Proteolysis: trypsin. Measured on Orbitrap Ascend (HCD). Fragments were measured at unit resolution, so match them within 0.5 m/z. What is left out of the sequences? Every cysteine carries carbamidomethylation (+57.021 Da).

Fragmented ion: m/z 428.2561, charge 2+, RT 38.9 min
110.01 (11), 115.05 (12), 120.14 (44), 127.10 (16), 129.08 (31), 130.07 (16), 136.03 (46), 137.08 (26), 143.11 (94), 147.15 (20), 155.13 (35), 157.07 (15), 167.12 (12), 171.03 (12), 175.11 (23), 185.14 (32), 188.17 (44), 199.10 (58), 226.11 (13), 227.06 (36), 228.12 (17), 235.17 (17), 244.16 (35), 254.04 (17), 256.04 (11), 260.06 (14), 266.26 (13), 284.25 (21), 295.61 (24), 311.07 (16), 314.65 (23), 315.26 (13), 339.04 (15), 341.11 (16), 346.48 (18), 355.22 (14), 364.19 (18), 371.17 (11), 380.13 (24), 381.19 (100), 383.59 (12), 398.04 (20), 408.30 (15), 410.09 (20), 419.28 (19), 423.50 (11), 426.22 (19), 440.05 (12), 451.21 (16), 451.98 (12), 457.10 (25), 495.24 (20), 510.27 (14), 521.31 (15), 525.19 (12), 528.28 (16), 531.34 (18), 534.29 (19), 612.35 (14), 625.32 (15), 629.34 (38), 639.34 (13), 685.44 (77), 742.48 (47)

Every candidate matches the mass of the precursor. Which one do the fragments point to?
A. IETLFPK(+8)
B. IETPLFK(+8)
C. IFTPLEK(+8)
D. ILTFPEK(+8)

D fits best. b and y ions matched in the spectrum: 3 for A, 2 for B, 3 for C and 8 for D.

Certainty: confident
Identified fragments: y1 (155.13) | y2 (284.25) | y3 (381.19) | y4 (528.28) | y5 (629.34) | y5++ (315.26) | y6 (742.48) | b2 (227.06) | y3-NH3 (364.19) | y4-H2O (510.27) | y5-NH3 (612.35) | a2 (199.10) | precursor-H2O++ (419.28) | Imm-F (120.14)